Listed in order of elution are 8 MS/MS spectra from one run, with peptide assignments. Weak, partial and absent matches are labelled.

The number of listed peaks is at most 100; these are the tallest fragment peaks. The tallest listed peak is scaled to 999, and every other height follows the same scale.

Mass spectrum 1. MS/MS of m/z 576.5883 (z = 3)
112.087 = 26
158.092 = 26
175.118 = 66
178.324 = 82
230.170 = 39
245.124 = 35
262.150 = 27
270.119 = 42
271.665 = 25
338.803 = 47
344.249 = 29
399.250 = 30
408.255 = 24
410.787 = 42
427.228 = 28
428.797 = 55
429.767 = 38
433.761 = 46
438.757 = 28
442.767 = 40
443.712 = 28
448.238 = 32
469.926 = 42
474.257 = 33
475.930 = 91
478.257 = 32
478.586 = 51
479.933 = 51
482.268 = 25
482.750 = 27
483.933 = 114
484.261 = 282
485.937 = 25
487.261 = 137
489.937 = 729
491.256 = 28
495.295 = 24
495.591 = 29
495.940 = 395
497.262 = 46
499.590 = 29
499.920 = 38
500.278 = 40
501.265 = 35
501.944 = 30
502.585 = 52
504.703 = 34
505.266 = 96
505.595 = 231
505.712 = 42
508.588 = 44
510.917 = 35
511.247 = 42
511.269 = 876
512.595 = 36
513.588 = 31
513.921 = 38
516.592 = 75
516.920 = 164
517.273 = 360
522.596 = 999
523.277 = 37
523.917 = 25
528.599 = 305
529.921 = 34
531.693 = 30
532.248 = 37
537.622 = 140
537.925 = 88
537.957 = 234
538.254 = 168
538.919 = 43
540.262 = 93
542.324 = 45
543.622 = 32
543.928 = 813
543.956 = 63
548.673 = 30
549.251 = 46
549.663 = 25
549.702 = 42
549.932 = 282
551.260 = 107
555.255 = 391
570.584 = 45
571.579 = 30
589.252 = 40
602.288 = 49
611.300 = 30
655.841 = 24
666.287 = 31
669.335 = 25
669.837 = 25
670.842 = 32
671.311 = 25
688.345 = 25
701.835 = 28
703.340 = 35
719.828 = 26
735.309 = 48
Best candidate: [+229.1629]-RSS[+79.9663]VRS[+79.9663]DAAM[+15.9949]SR [low]; [+229.1629]-RS[+79.9663]SVRS[+79.9663]DAAM[+15.9949]SR [low]
What each peak is (first sequence): 543.928 = precursor-H3PO4^3, 555.255 = precursor-CH4SO^3, 487.261 = y5-CH4SO, 551.260 = y5, 540.262 = b7-H3PO4^2, 175.118 = y1, 602.288 = y6-CH4SO, 735.309 = y7-H3PO4, 542.324 = b3-H3PO4, 570.584 = precursor-H2O^3, 589.252 = b7^2, 230.170 = cleaved tag, 245.124 = y2-NH3, 448.238 = b5^2, 666.287 = y6, 611.300 = b9-H3PO4^2, 399.250 = b5-H3PO4^2, 262.150 = y2, 482.750 = b6-H3PO4^2, 112.087 = immonium R-NH3, 158.092 = y1-NH3, 271.665 = b3-H3PO4^2

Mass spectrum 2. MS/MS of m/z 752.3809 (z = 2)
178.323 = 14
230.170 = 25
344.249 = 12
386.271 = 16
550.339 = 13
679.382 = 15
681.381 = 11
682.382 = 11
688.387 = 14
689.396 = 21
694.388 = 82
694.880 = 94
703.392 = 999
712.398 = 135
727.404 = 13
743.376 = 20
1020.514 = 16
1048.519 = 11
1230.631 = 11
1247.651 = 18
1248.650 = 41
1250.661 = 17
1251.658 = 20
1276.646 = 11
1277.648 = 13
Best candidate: [+229.1629]-RGTGGS[+79.9663]ESSK[+229.1629] [low]; [+229.1629]-RGT[+79.9663]GGSESSK[+229.1629] [very low]
What each peak is (first sequence): 703.392 = precursor-H3PO4^2, 230.170 = cleaved tag, 743.376 = precursor-H2O^2, 1020.514 = y9-H3PO4, 386.271 = b1, 679.382 = y4, 550.339 = y3, 727.404 = b6-H3PO4

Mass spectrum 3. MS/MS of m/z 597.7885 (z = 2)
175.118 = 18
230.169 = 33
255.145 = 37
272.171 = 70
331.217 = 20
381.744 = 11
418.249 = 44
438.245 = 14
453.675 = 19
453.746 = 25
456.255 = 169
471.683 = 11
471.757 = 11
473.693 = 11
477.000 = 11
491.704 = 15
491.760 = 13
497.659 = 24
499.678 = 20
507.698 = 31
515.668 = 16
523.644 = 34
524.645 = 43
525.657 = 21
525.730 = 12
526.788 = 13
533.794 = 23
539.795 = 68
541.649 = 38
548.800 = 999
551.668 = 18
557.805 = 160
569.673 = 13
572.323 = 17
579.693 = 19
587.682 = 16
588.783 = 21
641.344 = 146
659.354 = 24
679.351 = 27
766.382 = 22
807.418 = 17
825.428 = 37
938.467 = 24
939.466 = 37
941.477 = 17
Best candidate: [+229.1629]-TSPGS[+79.9663]PSPR [medium]; [+229.1629]-TSPGSPS[+79.9663]PR [very low]
What each peak is (first sequence): 548.800 = precursor-H3PO4^2, 456.255 = y4, 641.344 = b5-H3PO4, 272.171 = y2, 418.249 = b2, 255.145 = y2-NH3, 825.428 = b7-H3PO4, 230.169 = cleaved tag, 679.351 = y7-H3PO4, 766.382 = y8-H3PO4, 588.783 = precursor-H2O^2, 331.217 = b1, 175.118 = y1, 572.323 = b4, 438.245 = y4-H2O

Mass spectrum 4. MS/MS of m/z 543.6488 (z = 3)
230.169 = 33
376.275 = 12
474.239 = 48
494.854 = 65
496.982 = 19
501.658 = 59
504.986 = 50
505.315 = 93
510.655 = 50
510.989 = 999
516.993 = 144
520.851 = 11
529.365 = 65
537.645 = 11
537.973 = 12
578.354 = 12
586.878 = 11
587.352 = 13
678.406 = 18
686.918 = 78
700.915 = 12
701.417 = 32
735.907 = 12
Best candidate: [+229.1629]-EDS[+79.9663]VRK[+229.1629]K[+229.1629] [high]
Residues whose order the peaks leave open: E1-D2, V4-K6
What each peak is: 510.989 = precursor-H3PO4^3, 529.365 = y5-H3PO4^2, 494.854 = y4^2, 474.239 = b2, 230.169 = cleaved tag, 537.973 = precursor-NH3^3, 376.275 = y1, 578.354 = y5^2, 586.878 = y6-H3PO4^2, 537.645 = precursor-H2O^3

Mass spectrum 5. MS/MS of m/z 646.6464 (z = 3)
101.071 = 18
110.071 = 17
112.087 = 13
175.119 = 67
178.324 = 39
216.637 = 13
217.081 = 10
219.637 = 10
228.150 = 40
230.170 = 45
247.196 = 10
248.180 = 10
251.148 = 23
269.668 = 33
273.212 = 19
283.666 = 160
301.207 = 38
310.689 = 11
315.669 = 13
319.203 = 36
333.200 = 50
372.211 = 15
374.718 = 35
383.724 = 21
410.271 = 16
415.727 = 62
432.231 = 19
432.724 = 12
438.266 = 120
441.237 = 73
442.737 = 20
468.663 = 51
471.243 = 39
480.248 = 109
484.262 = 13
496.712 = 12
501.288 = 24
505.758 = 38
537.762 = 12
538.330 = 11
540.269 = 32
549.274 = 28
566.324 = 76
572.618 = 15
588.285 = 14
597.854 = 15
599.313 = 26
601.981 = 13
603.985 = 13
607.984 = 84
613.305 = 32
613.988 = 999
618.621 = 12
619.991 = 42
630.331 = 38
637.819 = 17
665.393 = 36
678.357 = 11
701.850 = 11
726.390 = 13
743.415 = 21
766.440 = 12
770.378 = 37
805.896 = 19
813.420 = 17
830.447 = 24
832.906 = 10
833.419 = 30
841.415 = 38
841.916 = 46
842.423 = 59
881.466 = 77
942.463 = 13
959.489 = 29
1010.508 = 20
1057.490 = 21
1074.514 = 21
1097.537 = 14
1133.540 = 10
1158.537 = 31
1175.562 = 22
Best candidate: [+229.1629]-AHQVTDESLES[+79.9663]TRR [medium]; [+229.1629]-AHQVTDESLEST[+79.9663]RR [very low]
What each peak is (first sequence): 613.988 = precursor-H3PO4^3, 283.666 = b3^2, 438.266 = b2, 480.248 = y8-H3PO4^2, 881.466 = b6, 566.324 = b3, 441.237 = b6^2, 175.119 = y1, 415.727 = y7-H3PO4^2, 333.200 = b4^2, 230.170 = cleaved tag, 505.758 = b7^2, 630.331 = y5-H3PO4, 301.207 = b1, 770.378 = y13-H3PO4^2, 665.393 = b4, 374.718 = b5-H2O^2, 540.269 = b8-H2O^2, 833.419 = b13-H3PO4^2, 959.489 = y8-H3PO4, 549.274 = b8^2, 830.447 = y7-H3PO4, 501.288 = y4-H3PO4, 251.148 = y4-H3PO4^2, 1175.562 = y10-H3PO4, 383.724 = b5^2, 743.415 = y6-H3PO4, 1074.514 = y9-H3PO4, 1010.508 = b7, 273.212 = a1, 432.231 = b6-H2O^2, 101.071 = immonium Q, 637.819 = y11-H3PO4^2, 110.071 = immonium H, 410.271 = a2, 372.211 = y6-H3PO4^2, 588.285 = y10-H3PO4^2, 1097.537 = b8, 315.669 = y5-H3PO4^2, 216.637 = y3^2, 112.087 = immonium R-NH3, 537.762 = y9-H3PO4^2, 766.440 = b5, 432.724 = b6-NH3^2, 538.330 = a3, 701.850 = y12-H3PO4^2, 217.081 = internal TD, 219.637 = b2^2

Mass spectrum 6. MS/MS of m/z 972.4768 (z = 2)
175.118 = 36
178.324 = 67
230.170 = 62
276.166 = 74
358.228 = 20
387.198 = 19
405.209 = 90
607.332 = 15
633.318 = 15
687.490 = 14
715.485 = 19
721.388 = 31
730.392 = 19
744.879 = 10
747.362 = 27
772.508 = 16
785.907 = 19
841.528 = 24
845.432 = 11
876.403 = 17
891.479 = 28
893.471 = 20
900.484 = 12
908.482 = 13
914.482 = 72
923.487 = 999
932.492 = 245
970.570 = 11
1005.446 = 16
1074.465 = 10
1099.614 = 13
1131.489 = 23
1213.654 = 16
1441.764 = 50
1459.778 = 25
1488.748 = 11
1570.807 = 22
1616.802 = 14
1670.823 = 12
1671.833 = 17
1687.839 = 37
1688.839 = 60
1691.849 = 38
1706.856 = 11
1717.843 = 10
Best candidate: [+229.1629]-QK[+229.1629]GS[+79.9663]EENLDETR [high]
Residues whose order the peaks leave open: L8-D9
What each peak is: 923.487 = precursor-H3PO4^2, 405.209 = y3, 276.166 = y2, 230.170 = cleaved tag, 1441.764 = b9-H3PO4, 175.118 = y1, 721.388 = b9-H3PO4^2, 747.362 = y6, 841.528 = b4-H3PO4, 1131.489 = y10-H3PO4, 1570.807 = b10-H3PO4, 358.228 = b1, 387.198 = y3-H2O, 715.485 = b2, 785.907 = b10-H3PO4^2, 876.403 = y7, 1213.654 = b7-H3PO4, 772.508 = b3, 1005.446 = y8, 633.318 = y5, 607.332 = b7-H3PO4^2, 687.490 = a2, 1099.614 = b6-H3PO4, 970.570 = b5-H3PO4, 1488.748 = y11-H3PO4, 1074.465 = y9-H3PO4, 744.879 = y11-H3PO4^2

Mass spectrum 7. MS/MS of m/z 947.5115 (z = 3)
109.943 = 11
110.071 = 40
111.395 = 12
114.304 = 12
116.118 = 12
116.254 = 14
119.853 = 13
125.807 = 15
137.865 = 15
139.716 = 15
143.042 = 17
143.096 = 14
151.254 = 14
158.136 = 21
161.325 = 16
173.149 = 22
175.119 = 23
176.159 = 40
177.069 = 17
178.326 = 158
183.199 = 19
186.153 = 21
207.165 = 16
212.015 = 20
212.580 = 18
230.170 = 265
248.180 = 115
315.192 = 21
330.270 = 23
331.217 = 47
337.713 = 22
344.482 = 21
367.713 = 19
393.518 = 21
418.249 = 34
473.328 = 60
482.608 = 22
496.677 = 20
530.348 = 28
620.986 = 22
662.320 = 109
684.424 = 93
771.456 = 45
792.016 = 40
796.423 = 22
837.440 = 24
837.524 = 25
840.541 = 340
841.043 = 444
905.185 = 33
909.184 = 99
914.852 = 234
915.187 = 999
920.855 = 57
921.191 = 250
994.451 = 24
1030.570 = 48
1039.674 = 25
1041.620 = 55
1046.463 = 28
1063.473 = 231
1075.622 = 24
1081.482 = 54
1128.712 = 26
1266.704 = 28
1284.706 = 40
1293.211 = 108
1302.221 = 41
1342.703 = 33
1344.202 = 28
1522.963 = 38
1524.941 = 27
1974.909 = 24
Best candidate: [+229.1629]-TSEDTSSGS[+79.9663]PPK[+229.1629]K[+229.1629]SPGGPK[+229.1629] [fairly high]
Residues whose order the peaks leave open: E3-D4, T5-G8, P11-K12, P15-G16, P18-K19
What each peak is: 841.043 = y10^2 iso1, 840.541 = y10^2, 230.170 = cleaved tag, 914.852 = precursor-H3PO4^3, 1063.473 = b9-H3PO4, 662.320 = b4, 684.424 = y5, 473.328 = y2, 1030.570 = y14-H2O^2, 331.217 = b1, 771.456 = y6, 792.016 = y9^2, 418.249 = b2, 530.348 = y3, 1128.712 = y7, 994.451 = b8, 837.440 = y18^3

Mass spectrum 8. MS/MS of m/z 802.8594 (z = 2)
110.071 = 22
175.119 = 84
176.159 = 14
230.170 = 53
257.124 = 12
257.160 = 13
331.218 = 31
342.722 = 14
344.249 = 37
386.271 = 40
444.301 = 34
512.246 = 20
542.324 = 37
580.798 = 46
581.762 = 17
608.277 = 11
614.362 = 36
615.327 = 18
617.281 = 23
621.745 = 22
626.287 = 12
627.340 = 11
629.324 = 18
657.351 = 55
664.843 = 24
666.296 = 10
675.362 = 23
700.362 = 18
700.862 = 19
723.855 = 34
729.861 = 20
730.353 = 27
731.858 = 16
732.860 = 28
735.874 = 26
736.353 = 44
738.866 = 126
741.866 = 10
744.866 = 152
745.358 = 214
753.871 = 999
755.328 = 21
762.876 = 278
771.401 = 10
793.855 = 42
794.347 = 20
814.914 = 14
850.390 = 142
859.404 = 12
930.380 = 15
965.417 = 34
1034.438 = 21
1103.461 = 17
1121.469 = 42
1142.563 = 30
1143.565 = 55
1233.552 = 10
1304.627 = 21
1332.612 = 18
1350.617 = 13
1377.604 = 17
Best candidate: [+229.1629]-RSS[+79.9663]DSC[+45.9877]PATAVR [medium]; [+229.1629]-RS[+79.9663]SDSC[+45.9877]PATAVR [very low]
What each peak is (first sequence): 753.871 = precursor-H3PO4^2, 850.390 = y8, 175.119 = y1, 657.351 = b4-H3PO4, 230.170 = cleaved tag, 793.855 = precursor-H2O^2, 1121.469 = y11-H3PO4, 386.271 = b1, 542.324 = b3-H3PO4, 614.362 = y6, 965.417 = y9, 617.281 = b10-H3PO4^2, 621.745 = b9-H2O^2, 1034.438 = y10-H3PO4, 755.328 = b4, 794.347 = precursor-NH3^2, 1332.612 = b11-H3PO4, 581.762 = b9-H3PO4^2, 257.160 = y2-NH3, 1233.552 = b10-H3PO4

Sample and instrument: Organism: Mus musculus. Digestion was done with trypsin. Acquired on Orbitrap Fusion Lumos.